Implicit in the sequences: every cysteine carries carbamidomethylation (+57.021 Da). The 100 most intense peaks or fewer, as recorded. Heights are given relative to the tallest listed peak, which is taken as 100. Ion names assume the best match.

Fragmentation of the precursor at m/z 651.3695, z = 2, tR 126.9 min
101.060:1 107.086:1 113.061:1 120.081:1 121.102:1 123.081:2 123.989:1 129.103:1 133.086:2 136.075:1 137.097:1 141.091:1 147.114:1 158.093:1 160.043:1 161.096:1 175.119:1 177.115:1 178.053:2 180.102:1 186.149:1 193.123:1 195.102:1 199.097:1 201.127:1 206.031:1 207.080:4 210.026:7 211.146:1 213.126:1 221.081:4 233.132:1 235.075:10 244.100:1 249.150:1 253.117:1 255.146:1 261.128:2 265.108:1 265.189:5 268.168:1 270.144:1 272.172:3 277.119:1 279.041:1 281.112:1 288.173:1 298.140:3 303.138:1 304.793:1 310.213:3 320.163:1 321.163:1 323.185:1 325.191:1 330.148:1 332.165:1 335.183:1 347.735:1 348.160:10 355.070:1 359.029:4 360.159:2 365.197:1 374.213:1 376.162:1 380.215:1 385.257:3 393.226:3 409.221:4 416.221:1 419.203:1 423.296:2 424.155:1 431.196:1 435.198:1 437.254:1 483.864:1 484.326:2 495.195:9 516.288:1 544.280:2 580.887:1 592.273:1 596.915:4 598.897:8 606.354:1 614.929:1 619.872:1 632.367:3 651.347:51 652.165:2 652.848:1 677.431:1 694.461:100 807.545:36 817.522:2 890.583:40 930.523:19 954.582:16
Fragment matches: 175.119 y1, 272.172 y2, 385.257 y3, 484.326 y4, 694.461 y6, 347.735 y6++, 807.545 y7, 954.582 y8, 235.075 b2, 348.160 b3, 495.195 b4, 158.093 y1-NH3, 255.146 y2-NH3, 677.431 y6-NH3, 890.583 y8-CH4SO, 330.148 b3-H2O, 431.196 b4-CH4SO, 544.280 b5-CH4SO, 207.080 a2, 320.163 a3, 211.146 internal-LP, 233.132 internal-IM[+15.9949]-CO, 261.128 internal-IM[+15.9949], 310.213 internal-PLV, 332.165 internal-AIM[+15.9949], 374.213 internal-IM[+15.9949]L, 423.296 internal-LPLV
Putative peptide: M[+31.9898]AIM[+15.9949]LPLVIPR (fairly high, 85%); else anything else (very low, 15%)
PTMs: dioxidation on M1 and oxidation on M4
Theoretical neutral mass: 1300.7247 Da
Share of listed intensity explained: 62%
Protein: Phospholipid/glycerol acyltransferase domain-containing protein (CHLRE_05g248150v5, A0A2K3DS05)
Taxon: Chlamydomonas reinhardtii
Observed mass: 1300.724 Da
Stretches of unproven order: M1-A2, P6-L7

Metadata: The material is from Chlamydomonas reinhardtii. The sample: material: isolated lipid droplets; treatment: nitrogen starvation; genotype: abhd1-1 knockout. The enzyme used for digestion was trypsin. The peptides were measured on Q Exactive HF.